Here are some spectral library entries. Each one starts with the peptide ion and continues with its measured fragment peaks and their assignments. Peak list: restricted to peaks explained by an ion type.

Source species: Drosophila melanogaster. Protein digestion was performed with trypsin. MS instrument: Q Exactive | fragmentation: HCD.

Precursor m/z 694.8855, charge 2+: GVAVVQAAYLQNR
101.071	11	immonium Q
129.102	40	a2
136.075	20	immonium Y
143.118	17	int VA-CO
157.097	38	b2
158.091	4	y1-NH3
171.113	14	int VA
171.149	5	int VV-CO
175.119	31	y1
199.144	4	int VV
228.134	100	b3
235.107	4	int AY
242.148	4	int LQ
270.181	5	int VAV
272.137	4	y2-NH3
289.161	7	y2
299.171	8	int VQA
299.207	25	a4
327.202	42	b4
400.191	4	y3-NH3
417.220	11	y3
426.271	5	b5
530.307	14	y4
764.407	38	y6
835.441	51	y7
946.473	14	y8-NH3
963.498	59	y8
1062.567	56	y9
1161.636	7	y10
1232.674	4	y11
Est. probability: 0.99

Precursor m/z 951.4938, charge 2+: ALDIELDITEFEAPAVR
102.055	8	immonium E
120.081	15	immonium F
157.133	28	a2
175.119	30	y1
185.128	32	b2
197.129	8	int IT-H2O
201.123	45	int LD-CO
215.139	8	int IT
229.118	38	int LD
243.133	19	int IE
300.155	100	b3
358.161	29	int DIE
385.245	19	a4
413.240	16	b4
425.250	16	y4-NH3
442.277	47	y4
471.244	19	int LDIE
513.314	50	y5
524.272	7	b5-H2O
542.282	27	b5
642.357	16	y6
770.398	12	b7
789.425	36	y7
918.470	27	y8
1019.514	77	y9
1132.601	35	y10
1247.626	54	y11
1260.644	7	b11
1360.711	37	y12
1489.753	27	y13
Est. probability: 0.99

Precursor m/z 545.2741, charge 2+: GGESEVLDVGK
102.055	52	immonium E
115.050	27	b2
129.102	100	y1-H2O
130.086	19	y1-NH3
147.113	33	y1
186.123	7	y2-H2O
187.108	8	y2-NH3
204.134	29	y2
216.098	23	a3
226.082	10	b3-H2O
244.093	18	b3
303.203	26	y3
316.149	6	int SEV
328.187	13	int VLD
418.230	19	y4
531.314	22	y5
630.381	19	y6
759.424	10	y7
846.452	19	y8
Est. probability: 0.99